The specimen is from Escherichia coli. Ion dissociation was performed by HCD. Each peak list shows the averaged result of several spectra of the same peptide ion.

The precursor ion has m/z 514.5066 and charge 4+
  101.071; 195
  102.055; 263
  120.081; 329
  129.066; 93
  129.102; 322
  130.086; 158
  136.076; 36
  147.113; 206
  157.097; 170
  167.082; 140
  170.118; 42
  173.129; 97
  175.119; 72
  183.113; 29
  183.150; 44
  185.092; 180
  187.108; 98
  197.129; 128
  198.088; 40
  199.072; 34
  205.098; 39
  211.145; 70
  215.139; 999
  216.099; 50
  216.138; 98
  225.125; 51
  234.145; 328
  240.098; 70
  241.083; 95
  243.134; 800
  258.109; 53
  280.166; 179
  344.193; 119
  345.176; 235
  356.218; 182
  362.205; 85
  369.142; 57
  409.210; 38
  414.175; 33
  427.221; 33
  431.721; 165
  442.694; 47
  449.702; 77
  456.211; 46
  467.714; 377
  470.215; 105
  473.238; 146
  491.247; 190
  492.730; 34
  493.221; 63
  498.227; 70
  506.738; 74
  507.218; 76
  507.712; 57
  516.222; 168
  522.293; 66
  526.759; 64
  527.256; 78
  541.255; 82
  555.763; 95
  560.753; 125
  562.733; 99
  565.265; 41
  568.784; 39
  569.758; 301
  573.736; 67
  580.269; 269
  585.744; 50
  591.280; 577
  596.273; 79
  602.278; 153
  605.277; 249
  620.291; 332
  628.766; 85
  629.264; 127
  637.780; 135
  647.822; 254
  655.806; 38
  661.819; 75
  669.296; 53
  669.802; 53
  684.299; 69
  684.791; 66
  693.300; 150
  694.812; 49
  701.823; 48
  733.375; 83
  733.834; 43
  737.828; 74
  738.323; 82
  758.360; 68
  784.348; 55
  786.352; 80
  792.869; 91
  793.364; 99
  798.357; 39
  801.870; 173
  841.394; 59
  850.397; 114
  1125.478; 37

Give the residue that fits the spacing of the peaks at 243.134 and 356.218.
The residue mass of leucine or isoleucine (L/I) is 113.084, which matches the gap of 113.084.

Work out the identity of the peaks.
y1 +K: 147.113
y2 +S: 234.145
y3 +Q: 362.205
y4 +E: 491.247
y5 +E: 620.291
y6 +L: 733.375
y11++: 637.780
y12++ +Q: 701.823
y13++ +L: 758.360
y14++ +S: 801.870
y15++ +P: 850.397
b2 +LE: 243.134
b3 +L: 356.218
y1-H2O: 129.102
y1-NH3: 130.086
y2-H2O: 216.138
y3-H2O: 344.193
y3-NH3: 345.176
y4-H2O: 473.238
y5-H2O: 602.278
y12-NH3++: 693.300
y14-H2O++: 792.869
y14-NH3++: 793.364
y15-H2O++: 841.394
b2-H2O: 225.125
b5-H2O: 522.293
a2: 215.139
int(GA): 129.066
int(PS-CO): 157.097
int(PS-H2O): 167.082
int(LP-CO): 183.150
int(PS): 185.092
int(QS-H2O): 198.088
int(FG): 205.098
int(LP): 211.145
int(QS): 216.099
int(EQ-H2O): 240.098
int(EQ): 258.109
int(ELPS): 427.221
Imm-Q: 101.071
Imm-E: 102.055
Imm-F: 120.081

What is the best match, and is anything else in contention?
LELPSLQDFGALLEEQSK + a potassium ion in place of a proton (+37.956 Da) (site open), confident, 99%

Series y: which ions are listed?
y1, y2, y3, y4, y5, y6, y11, y12, y13, y14 and y15.

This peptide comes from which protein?
Pyruvate dehydrogenase E1 component (aceE, P0AFG8), residues 474 to 491.

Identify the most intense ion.
m/z 215.139: a2, the first 2 residues (LE), charge 1+, minus CO.

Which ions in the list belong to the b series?
b2 and b3.